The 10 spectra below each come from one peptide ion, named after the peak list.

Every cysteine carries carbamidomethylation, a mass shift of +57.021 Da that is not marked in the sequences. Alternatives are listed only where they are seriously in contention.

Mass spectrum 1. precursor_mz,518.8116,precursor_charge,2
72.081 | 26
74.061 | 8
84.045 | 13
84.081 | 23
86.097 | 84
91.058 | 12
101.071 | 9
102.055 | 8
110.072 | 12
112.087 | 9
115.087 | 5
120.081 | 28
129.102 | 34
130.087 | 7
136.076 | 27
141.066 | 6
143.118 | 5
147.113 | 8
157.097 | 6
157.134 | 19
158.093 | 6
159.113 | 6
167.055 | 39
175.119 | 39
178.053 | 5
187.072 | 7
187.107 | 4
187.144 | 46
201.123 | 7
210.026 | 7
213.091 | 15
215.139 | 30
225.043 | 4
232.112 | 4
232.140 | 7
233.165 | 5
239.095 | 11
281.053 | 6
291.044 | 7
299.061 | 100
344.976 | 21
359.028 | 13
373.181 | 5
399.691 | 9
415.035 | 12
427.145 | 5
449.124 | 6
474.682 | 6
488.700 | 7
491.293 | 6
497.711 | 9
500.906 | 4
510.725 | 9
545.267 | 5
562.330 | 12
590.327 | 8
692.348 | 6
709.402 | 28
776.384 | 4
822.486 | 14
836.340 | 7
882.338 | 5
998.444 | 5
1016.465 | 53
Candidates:
- TLIFASTKR, probability 0.99
Molecular formula: C47H81N13O13
Calculated monoisotopic mass: 1035.6077 Da
Error: +0.9 ppm
Explained peaks: 74.061: a1 | 84.081: K-NH3 immonium | 86.097: L/I immonium | 112.087: R-NH3 immonium | 120.081: F immonium | 158.093: y1-NH3 | 175.119: y1 | 187.144: a2 | 215.139: b2 | 491.293: y4 | 562.330: y5 | 709.402: y6 | 822.486: y7

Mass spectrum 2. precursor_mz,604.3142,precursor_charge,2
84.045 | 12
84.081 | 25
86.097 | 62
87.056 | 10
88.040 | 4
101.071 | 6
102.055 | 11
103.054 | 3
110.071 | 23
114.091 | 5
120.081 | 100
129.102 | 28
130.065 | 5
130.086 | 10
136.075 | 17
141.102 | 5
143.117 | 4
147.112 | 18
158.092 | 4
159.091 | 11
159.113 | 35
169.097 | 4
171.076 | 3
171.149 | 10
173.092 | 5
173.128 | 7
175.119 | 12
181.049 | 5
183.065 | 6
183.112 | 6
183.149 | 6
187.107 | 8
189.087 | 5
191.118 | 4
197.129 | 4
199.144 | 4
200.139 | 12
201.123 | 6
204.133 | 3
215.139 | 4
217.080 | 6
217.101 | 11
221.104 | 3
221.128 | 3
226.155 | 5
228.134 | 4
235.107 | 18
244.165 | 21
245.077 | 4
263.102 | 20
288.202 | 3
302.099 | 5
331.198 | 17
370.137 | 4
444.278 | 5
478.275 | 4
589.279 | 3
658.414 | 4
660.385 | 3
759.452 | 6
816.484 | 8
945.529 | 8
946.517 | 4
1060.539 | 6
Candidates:
- FDEGTTLLSPK, probability 0.99
Molecular formula: C54H86N12O19
Calculated monoisotopic mass: 1206.6132 Da
Error: +0.5 ppm
Explained peaks: 84.045: E-H2O immonium | 84.081: K-NH3 immonium | 86.097: L/I immonium | 88.040: D immonium | 102.055: E immonium | 120.081: F immonium | 129.102: y1-H2O | 130.086: y1-NH3 | 147.112: y1 | 173.128: int. LS-CO | 183.112: int. LS-H2O | 197.129: int. TL-H2O | 201.123: int. LS | 215.139: int. TL | 217.080: int. DE-CO | 226.155: y2-H2O | 235.107: a2 | 244.165: y2 | 245.077: int. DE | 263.102: b2 | 302.099: int. DEG | 331.198: y3 | 444.278: y4 | 658.414: y6 | 759.452: y7 | 816.484: y8 | 945.529: y9 | 1060.539: y10

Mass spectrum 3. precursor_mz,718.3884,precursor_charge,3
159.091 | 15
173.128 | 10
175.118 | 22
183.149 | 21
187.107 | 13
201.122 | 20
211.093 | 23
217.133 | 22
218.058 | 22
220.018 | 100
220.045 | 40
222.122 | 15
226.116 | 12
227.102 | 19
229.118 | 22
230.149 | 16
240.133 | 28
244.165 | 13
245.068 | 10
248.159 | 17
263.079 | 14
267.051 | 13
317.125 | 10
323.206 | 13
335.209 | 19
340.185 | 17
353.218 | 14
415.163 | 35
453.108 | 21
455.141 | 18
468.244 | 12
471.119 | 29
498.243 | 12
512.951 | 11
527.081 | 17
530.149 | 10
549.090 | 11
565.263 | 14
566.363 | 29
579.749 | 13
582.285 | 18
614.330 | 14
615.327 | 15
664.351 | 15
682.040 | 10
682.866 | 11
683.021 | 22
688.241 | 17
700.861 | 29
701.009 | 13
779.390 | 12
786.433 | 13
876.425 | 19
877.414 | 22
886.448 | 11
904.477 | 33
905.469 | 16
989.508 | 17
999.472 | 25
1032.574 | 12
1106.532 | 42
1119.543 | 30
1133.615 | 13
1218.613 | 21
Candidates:
- [Gln->pyro-Glu]-QKLDNPIEVTKWEIDLTK, probability 0.90
Molecular formula: C98H157N23O31
Calculated monoisotopic mass: 2152.1416 Da
Error: +0.8 ppm
Explained peaks: 159.091: W immonium | 222.122: b2-H2O | 230.149: y2-H2O | 240.133: b2 | 248.159: y2 | 335.209: b3-H2O | 340.185: int. PIE | 353.218: b3 | 468.244: b4 | 565.263: b5-NH3 | 582.285: b5 | 786.433: y13++ | 904.477: y7 | 1032.574: y8 | 1133.615: y9

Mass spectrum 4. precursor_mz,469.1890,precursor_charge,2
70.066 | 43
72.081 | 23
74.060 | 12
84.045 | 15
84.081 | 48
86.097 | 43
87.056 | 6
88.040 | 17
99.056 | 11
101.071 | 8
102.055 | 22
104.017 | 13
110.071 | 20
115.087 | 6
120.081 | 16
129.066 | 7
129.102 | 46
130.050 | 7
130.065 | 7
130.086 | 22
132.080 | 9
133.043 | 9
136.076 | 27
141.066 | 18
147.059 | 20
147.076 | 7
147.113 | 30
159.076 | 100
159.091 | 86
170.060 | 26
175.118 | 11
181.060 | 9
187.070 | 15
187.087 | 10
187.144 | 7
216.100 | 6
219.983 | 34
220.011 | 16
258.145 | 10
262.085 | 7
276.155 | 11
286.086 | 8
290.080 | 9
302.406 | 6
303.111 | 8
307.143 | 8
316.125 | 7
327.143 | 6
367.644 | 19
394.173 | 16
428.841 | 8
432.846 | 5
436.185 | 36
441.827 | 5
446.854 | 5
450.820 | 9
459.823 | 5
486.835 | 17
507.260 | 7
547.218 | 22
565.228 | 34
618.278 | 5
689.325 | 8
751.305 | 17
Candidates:
- DAWECEK, probability 0.99
Molecular formula: C39H56N10O15S
Calculated monoisotopic mass: 936.3647 Da
Error: -1.4 ppm
Explained peaks: 84.045: E-H2O immonium | 84.081: K-NH3 immonium | 88.040: a1 | 102.055: E immonium | 129.102: y1-H2O | 130.086: y1-NH3 | 133.043: C(cam) immonium | 147.113: y1 | 159.076: a2 | 159.091: W immonium | 187.070: b2 | 258.145: y2-H2O | 276.155: y2 | 367.644: y5-NH3++ | 436.185: y3 | 547.218: y4-H2O | 565.228: y4 | 751.305: y5

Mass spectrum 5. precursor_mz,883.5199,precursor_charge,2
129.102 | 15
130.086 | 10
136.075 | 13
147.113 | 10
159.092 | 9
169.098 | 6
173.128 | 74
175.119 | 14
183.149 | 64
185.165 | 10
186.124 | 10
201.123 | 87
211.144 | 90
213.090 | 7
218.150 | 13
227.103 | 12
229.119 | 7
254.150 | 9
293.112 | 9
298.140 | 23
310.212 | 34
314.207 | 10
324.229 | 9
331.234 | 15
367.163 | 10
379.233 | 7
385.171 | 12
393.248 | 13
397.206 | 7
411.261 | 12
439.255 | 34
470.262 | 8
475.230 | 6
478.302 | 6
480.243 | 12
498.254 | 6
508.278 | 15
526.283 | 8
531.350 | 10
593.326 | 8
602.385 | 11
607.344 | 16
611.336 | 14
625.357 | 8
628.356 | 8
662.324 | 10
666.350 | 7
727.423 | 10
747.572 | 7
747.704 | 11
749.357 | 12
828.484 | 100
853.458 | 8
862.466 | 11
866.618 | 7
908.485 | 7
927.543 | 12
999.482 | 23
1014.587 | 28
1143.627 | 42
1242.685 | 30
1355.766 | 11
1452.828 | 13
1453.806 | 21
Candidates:
- TVLPLVESVPEASILAK, probability 0.99
Molecular formula: C81H140N18O25
Calculated monoisotopic mass: 1765.0237 Da
Error: +0.9 ppm
Explained peaks: 129.102: y1-H2O | 130.086: y1-NH3 | 147.113: y1 | 173.128: a2 | 183.149: int. LP-CO | 201.123: b2 | 211.144: int. LP | 218.150: y2 | 227.103: int. PE | 229.119: int. VE | 298.140: int. PEA | 310.212: int. VLP | 314.207: b3 | 324.229: int. LPL | 331.234: y3 | 385.171: int. PEAS | 393.248: b4-H2O | 397.206: int. VPEA | 411.261: b4 | 439.255: int. PLVE | 498.254: int. PEASI | 526.283: int. PLVES | 531.350: y5 | 602.385: y6 | 611.336: int. PEASIL | 625.357: int. PLVESV | 828.484: y8 | 927.543: y9 | 1014.587: y10 | 1143.627: y11 | 1242.685: y12 | 1355.766: y13 | 1452.828: y14

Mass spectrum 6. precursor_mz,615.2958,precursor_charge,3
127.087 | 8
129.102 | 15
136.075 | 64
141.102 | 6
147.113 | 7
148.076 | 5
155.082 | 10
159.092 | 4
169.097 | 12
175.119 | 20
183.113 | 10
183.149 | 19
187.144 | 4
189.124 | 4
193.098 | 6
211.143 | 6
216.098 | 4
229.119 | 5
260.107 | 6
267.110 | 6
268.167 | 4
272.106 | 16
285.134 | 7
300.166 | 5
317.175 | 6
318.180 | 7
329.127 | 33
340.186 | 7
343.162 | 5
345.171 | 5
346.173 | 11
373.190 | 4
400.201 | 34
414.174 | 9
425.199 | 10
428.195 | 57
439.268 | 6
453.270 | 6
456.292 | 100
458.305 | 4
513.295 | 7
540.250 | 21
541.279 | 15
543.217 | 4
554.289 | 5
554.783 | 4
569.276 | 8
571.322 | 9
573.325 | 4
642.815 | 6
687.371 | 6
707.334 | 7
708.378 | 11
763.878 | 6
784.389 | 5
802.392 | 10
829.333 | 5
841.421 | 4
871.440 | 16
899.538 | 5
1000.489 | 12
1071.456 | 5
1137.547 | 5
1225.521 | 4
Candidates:
- YGPLEFHEYHDPALR, probability 0.99
Molecular formula: C86H118N22O24
Calculated monoisotopic mass: 1842.8689 Da
Error: -1.8 ppm
Explained peaks: 136.075: Y immonium | 175.119: y1 | 193.098: a2 | 268.167: int. GPL | 340.186: int. PLE | 414.174: int. EFH | 439.268: y4-NH3 | 456.292: y4 | 543.217: int. EFHE | 554.289: y5-NH3 | 569.276: y9++ | 571.322: y5 | 642.815: y10++ | 707.334: b6 | 708.378: y6 | 763.878: y12++ | 871.440: y7 | 1000.489: y8 | 1137.547: y9

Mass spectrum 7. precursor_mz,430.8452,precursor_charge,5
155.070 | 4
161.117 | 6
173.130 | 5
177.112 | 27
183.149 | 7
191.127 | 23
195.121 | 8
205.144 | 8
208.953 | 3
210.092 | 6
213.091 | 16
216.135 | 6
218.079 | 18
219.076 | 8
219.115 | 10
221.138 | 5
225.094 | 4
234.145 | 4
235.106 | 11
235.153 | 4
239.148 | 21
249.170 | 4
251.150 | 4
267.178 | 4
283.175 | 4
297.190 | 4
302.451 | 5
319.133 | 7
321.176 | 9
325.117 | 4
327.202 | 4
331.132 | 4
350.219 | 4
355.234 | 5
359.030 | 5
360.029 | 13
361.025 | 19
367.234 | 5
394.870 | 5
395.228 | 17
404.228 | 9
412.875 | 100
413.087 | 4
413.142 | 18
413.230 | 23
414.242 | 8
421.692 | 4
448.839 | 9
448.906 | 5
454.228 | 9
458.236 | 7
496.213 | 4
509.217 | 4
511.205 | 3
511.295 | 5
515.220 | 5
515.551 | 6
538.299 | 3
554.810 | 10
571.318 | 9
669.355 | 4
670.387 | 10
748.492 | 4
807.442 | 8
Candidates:
- LSKPLQDFLSTLHVIHSSK, probability 0.90
Molecular formula: C98H160N26O28
Calculated monoisotopic mass: 2149.1895 Da
Error: +0.0 ppm
Explained peaks: 173.130: a2 | 216.135: y2-H2O | 234.145: y2 | 321.176: y3 | 395.228: y7-H2O++ | 404.228: y7++ | 458.236: y4 | 511.295: y9++ | 554.810: y10++ | 571.318: y5 | 670.387: y6 | 807.442: y7

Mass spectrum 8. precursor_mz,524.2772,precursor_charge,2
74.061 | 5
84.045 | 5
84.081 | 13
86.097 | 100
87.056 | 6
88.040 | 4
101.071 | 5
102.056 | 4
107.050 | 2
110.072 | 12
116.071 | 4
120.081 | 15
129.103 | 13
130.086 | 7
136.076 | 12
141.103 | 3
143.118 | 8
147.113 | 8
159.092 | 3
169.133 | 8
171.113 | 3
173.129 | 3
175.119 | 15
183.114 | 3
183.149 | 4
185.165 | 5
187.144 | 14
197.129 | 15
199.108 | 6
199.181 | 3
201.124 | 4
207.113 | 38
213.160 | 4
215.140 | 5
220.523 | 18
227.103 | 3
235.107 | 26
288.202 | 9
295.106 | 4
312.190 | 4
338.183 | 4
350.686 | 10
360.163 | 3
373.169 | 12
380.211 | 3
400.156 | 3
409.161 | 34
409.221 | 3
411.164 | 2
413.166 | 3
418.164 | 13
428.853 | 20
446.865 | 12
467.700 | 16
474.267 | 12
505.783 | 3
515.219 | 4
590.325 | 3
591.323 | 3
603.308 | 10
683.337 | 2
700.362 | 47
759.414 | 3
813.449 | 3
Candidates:
- SFIPEGELR, probability 0.99
Molecular formula: C47H74N12O15
Calculated monoisotopic mass: 1046.5397 Da
Error: +0.2 ppm
Explained peaks: 84.045: E-H2O immonium | 86.097: L/I immonium | 102.056: E immonium | 120.081: F immonium | 175.119: y1 | 199.108: int. PE-CO | 207.113: a2 | 227.103: int. PE | 235.107: b2 | 288.202: y2 | 350.686: y6++ | 413.166: int. PEGE | 474.267: y4 | 603.308: y5 | 683.337: y6-NH3 | 700.362: y6 | 813.449: y7

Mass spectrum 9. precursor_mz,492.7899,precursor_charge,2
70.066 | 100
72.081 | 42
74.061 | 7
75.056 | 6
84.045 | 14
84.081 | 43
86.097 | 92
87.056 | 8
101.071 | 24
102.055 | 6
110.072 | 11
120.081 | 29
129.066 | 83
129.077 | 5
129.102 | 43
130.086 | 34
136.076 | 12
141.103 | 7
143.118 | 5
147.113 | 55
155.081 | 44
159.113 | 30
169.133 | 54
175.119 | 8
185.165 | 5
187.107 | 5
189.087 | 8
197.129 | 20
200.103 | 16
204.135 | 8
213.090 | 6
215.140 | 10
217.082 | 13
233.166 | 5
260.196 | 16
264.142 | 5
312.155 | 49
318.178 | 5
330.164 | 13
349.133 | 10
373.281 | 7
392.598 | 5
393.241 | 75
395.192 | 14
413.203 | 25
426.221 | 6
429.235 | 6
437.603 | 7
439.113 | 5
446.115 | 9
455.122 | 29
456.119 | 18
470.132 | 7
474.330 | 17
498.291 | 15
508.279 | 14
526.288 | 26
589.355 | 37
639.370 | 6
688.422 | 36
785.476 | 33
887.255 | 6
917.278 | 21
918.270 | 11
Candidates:
- AGAPVDTLIK, probability 0.99
Molecular formula: C44H77N11O14
Calculated monoisotopic mass: 983.5651 Da
Error: +0.1 ppm
Explained peaks: 70.066: P immonium | 72.081: V immonium | 74.061: T immonium | 84.081: K-NH3 immonium | 86.097: L/I immonium | 101.071: a2 | 129.066: b2 | 129.102: y1-H2O | 130.086: y1-NH3 | 147.113: y1 | 169.133: int. PV-CO | 189.087: int. DT-CO | 197.129: int. PV | 200.103: b3 | 215.140: int. TL | 217.082: int. DT | 260.196: y2 | 312.155: int. PVD | 330.164: int. DTL | 373.281: y3 | 393.241: y7++ | 413.203: int. PVDT | 429.235: int. VDTL | 474.330: y4 | 526.288: int. PVDTL | 589.355: y5 | 639.370: int. PVDTLI | 688.422: y6 | 785.476: y7

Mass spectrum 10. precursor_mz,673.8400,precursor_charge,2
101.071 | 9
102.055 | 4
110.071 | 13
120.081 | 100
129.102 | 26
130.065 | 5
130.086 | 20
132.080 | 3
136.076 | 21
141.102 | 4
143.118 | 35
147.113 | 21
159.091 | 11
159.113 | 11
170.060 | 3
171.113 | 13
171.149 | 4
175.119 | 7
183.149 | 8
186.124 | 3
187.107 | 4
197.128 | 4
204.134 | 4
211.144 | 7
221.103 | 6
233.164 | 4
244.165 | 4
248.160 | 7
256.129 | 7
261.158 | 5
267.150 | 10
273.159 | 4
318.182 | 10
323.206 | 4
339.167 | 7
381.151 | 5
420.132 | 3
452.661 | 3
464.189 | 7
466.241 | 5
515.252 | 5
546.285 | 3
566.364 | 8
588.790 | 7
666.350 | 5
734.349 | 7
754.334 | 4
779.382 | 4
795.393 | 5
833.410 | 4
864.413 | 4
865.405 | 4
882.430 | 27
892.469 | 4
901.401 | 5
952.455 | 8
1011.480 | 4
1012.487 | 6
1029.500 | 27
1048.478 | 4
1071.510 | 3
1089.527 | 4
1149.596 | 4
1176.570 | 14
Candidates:
- GLFFSERDFTK, probability 0.99
Molecular formula: C63H91N15O18
Calculated monoisotopic mass: 1345.6667 Da
Error: -0.9 ppm
Explained peaks: 102.055: E immonium | 120.081: F immonium | 129.102: y1-H2O | 130.086: y1-NH3 | 143.118: a2 | 147.113: y1 | 171.113: b2 | 233.164: int. LF-CO | 248.160: y2 | 261.158: int. LF | 318.182: b3 | 515.252: y8++ | 588.790: y9++ | 666.350: y5 | 795.393: y6 | 864.413: y7-H2O | 865.405: y7-NH3 | 882.430: y7 | 952.455: b8 | 1011.480: y8-H2O | 1012.487: y8-NH3 | 1029.500: y8 | 1176.570: y9

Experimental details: Origin (species): Saccharomyces cerevisiae. The study asks whether Plasmodium falciparum NEDD8 is a functional NEDD8 that conjugates to cullins. HA-tagged PfNEDD8 or yeast Rub1 was expressed in a Saccharomyces cerevisiae rub1 deletion strain, and anti-HA immunoprecipitates were analysed by mass spectrometry in three independent experiments. Immunoprecipitates from the wild type strain served as the negative control. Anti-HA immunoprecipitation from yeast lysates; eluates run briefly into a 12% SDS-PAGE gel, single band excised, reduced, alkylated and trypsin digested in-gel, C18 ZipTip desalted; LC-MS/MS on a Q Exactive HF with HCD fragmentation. Sample details: strain: BY4741; material: anti-HA immunoprecipitate of cell lysate; genotype: rub1 deletion expressing HA-tagged P. falciparum NEDD8; treatment: anti-HA immunoprecipitation; medium: YPD; extract: in-gel tryptic digest. The protease used was trypsin. Spectra were acquired by HCD fragmentation; the instrument was Q Exactive HF.